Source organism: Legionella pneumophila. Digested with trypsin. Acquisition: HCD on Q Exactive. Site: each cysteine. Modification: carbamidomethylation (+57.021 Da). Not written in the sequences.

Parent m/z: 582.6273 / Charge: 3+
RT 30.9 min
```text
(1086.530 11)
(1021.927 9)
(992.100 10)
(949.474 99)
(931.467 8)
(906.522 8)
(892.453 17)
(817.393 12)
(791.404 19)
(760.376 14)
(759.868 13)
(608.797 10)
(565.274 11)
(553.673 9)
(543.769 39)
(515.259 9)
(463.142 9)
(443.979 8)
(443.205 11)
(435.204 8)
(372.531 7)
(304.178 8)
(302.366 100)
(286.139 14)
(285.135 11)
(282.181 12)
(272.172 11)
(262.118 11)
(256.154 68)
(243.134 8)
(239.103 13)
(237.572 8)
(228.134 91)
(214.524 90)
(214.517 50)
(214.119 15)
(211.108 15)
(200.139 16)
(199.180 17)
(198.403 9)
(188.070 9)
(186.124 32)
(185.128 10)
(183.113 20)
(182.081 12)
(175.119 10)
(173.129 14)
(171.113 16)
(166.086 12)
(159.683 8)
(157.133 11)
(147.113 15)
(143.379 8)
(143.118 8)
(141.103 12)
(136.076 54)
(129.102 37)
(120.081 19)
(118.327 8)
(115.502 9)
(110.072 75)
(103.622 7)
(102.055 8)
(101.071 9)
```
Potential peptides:
- INVADFHGTYLENPR [almost certain]
Molecular formula: C78H116N22O24; Calculated mass: 1744.8533 Da; Bonds covered: 8 of 14; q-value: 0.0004; Measured neutral mass: 1744.860 Da; Order taken from the database: I1-N2, V3-F6, Y10-L11, E12-N13
Interpreted peaks: y1 175.119, y2 272.172, y4 515.259, y6 791.404, y7 892.453, y8 949.474, y9 1086.530, y9 2+ 543.769, y13 2+ 759.868, b2 228.134, y8-H2O 931.467, y10-NH3 2+ 608.797, b2-NH3 211.108, a2 200.139, internal VAD 286.139, internal FHGT 443.205, immonium E 102.055, immonium H 110.072, immonium F 120.081, immonium Y 136.076, y13 2+ 13C 760.376